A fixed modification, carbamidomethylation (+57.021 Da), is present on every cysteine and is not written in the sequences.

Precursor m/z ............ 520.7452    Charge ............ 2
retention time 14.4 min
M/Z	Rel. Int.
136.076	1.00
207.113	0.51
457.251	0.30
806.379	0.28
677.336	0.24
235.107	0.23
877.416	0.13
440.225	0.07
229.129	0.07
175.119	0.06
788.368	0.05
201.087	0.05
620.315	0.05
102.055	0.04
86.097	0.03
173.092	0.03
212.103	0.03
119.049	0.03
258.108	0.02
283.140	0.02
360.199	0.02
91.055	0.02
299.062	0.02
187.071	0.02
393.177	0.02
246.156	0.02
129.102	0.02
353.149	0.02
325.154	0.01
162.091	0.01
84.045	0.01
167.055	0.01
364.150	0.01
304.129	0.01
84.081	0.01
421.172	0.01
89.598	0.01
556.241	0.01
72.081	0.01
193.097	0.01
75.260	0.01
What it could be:
  YAEGYPNAR (confidence 0.99)
Precursor error: +3.4 ppm
Bonds covered: 8 of 8
Taxon: Coprothermobacter proteolyticus
Neutral mass: 1039.476 Da
Peaks accounted for: y1 = 175.119, y2 = 246.156, y3 = 360.199, y4 = 457.251, y4^2 = 229.129, y5 = 620.315, y6 = 677.336, y7 = 806.379, y8 = 877.416, b2 = 235.107, b3 = 364.150, b4 = 421.172, y4-NH3 = 440.225, y7-H2O = 788.368, a2 = 207.113, a4 = 393.177, internal AE-CO = 173.092, internal EG = 187.071, internal AE = 201.087, internal PN = 212.103, internal AEG = 258.108, internal PNA = 283.140, E-H2O immonium = 84.045, E immonium = 102.055, Y immonium = 136.076

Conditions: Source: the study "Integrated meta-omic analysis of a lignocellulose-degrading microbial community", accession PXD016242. Experimental condition: organism: SEM1b microbial consortium (Ruminiclostridium thermocellum, Coprothermobacter proteolyticus, Methanothermobacter thermautotrophicus and others); material: cells from culture; medium: spruce cellulose medium; time: 23 h. The protease here was trypsin. Fragmentation: HCD; instrument: Q Exactive.